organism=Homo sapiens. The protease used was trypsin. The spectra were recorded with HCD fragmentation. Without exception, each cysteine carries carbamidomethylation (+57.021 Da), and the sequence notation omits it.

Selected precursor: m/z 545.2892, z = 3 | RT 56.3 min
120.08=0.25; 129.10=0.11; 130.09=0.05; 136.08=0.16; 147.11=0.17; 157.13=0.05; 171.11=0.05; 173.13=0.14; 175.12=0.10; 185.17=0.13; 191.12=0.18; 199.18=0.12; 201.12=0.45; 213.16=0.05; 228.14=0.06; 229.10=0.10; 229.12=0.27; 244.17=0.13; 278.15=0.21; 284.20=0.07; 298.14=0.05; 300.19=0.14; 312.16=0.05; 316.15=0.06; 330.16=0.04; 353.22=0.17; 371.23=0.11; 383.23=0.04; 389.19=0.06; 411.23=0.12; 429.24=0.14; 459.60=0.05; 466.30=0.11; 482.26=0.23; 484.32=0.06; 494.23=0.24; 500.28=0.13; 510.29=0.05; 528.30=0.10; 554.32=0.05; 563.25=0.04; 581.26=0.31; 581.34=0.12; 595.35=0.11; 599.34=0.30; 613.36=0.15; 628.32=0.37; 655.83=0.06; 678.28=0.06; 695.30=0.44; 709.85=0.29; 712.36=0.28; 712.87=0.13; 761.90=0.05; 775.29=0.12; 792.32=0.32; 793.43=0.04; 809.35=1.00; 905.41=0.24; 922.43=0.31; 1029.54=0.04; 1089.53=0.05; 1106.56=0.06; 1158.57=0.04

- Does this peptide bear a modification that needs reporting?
  No, none to report.

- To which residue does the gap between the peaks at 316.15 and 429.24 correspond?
  A residue mass of 113.08, that of leucine or isoleucine (L/I), matches the observed gap of 113.09.

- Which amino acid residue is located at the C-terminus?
  The residue is lysine (K).

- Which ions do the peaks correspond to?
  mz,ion
129.10,y1-H2O
130.09,y1-NH3
147.11,y1
171.11,int(VA)
185.17,int(LV-CO)
201.12,a2
213.16,int(LV)
228.14,int(LN)
229.10,int(NN)
229.12,b2
278.15,y2
284.20,int(LVA)
298.14,b3-H2O
300.19,int(SLV)
316.15,b3
371.23,int(SLVA)
389.19,y3-H2O
411.23,b4-H2O
429.24,b4
494.23,y4
510.29,b5-H2O
528.30,b5
563.25,y5-H2O
581.26,y5
599.34,b6
678.28,y6-NH3
695.30,y6
792.32,y7-NH3
809.35,y7
905.41,y8-NH3
922.43,y8
1089.53,y10-NH3
1106.56,y10

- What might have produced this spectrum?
  VESLVALLNNSSEMK
Confidence: very high, 99%

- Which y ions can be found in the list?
  y1, y2, y4, y5, y6, y7, y8 and y10.